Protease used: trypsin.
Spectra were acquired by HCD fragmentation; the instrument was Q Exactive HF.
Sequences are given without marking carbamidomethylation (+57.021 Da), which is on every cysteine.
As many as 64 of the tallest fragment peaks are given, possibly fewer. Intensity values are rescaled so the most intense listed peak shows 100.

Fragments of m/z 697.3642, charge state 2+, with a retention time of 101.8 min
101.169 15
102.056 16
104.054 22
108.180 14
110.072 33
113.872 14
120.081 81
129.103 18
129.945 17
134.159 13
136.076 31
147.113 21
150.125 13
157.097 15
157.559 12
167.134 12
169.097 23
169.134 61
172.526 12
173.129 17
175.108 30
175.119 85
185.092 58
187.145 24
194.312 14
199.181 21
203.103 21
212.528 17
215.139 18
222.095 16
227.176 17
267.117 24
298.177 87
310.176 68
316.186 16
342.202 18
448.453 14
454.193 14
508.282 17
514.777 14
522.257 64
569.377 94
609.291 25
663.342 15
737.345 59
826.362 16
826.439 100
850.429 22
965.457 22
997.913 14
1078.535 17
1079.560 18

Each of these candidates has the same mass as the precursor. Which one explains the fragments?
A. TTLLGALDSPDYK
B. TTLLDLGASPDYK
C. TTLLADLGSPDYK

Selected: B, TTLLDLGASPDYK. A count of matched b and y ions gives 8 for A, 10 for B and 8 for C.

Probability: 99%
Assignments: 129.103 y1-H2O | 136.076 Imm-Y | 147.113 y1 | 175.108 a2 | 185.092 b2-H2O | 203.103 b2 | 298.177 b3-H2O | 310.176 y2 | 316.186 b3 | 342.202 internal LLD | 522.257 y4 | 609.291 y5 | 737.345 y7 | 850.429 y8 | 965.457 y9 | 1078.535 y10